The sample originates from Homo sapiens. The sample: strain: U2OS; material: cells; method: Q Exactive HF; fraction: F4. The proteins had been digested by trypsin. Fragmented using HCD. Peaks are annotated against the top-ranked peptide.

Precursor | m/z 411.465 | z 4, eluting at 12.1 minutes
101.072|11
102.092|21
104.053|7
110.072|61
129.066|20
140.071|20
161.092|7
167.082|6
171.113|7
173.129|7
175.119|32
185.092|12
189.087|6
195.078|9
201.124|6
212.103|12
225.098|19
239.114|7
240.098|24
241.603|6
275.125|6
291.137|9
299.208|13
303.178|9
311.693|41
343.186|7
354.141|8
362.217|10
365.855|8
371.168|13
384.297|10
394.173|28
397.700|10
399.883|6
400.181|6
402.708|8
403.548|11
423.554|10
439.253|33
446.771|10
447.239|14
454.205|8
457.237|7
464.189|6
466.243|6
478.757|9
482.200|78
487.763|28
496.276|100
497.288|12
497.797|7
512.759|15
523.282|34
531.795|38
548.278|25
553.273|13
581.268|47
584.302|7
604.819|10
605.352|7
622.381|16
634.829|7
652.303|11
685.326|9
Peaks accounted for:
101.07	Imm-Q
110.07	Imm-H
171.11	int VA
175.12	y1
225.10	b2
241.60	b4++
291.14	b5++
303.18	y5-NH3++
311.69	y5++
354.14	b3
362.22	y6++
439.25	y8++
454.21	a4
464.19	b4-H2O
482.20	b4
487.76	y9-NH3++
496.28	y9++
523.28	y10-NH3++
531.80	y10++
553.27	a5
581.27	b5
605.35	y5-NH3
622.38	y5
652.30	b6
Potential peptides:
* HSEQVANGPTPPPRR - 0.99
Source protein: Protein FAM83G (FAM83G, A6ND36)
Species: Homo sapiens
Residues whose order the peaks leave open: H1-S2, G8-P9, P11-R14